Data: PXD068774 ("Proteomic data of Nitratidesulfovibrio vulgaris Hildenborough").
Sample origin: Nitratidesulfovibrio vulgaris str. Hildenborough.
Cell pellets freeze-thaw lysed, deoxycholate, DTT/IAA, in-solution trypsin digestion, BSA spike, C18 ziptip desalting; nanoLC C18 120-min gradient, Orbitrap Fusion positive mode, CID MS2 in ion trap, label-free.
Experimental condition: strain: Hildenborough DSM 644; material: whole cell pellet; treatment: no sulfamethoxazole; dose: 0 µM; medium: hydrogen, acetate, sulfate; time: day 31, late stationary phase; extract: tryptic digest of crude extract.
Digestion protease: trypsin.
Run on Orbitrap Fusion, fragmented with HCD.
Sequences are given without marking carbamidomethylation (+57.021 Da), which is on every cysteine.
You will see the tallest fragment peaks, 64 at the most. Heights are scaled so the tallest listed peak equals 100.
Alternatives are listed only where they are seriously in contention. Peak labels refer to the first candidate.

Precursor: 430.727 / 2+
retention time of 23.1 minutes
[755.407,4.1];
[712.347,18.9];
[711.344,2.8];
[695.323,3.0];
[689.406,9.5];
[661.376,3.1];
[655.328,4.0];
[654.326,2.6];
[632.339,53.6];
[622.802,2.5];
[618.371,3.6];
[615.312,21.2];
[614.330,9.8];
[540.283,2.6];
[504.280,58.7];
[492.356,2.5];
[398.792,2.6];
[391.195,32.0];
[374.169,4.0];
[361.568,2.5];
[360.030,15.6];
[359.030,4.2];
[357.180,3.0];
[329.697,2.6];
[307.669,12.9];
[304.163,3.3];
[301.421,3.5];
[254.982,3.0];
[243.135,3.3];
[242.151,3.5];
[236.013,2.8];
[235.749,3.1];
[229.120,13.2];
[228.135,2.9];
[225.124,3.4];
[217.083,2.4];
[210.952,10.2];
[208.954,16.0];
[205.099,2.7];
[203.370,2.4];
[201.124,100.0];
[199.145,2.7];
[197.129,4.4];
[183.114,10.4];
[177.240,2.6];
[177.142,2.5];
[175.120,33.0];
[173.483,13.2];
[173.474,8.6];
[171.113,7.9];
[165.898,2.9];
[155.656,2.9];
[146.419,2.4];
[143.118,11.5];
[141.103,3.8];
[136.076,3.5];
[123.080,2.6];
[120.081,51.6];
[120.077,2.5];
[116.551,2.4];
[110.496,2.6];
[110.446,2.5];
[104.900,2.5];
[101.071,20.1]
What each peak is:
mz,ion
101.071,Imm-Q
175.120,y(1)+
201.124,a(2)+
217.083,int(SE)
229.120,b(2)+
242.151,int(LQ)
304.163,y(2)+
307.669,y(5)-H2O++
357.180,b(3)+
374.169,y(3)-NH3+
391.195,y(3)+
504.280,y(4)+
614.330,y(5)-H2O+
615.312,y(5)-NH3+
632.339,y(5)+
Best candidate: DLQLSER
Confidence: almost certain, 99%
Other candidates: -
Elemental formula: C35H61N11O14
Explained intensity: 56%
Measured neutral mass: 859.439 Da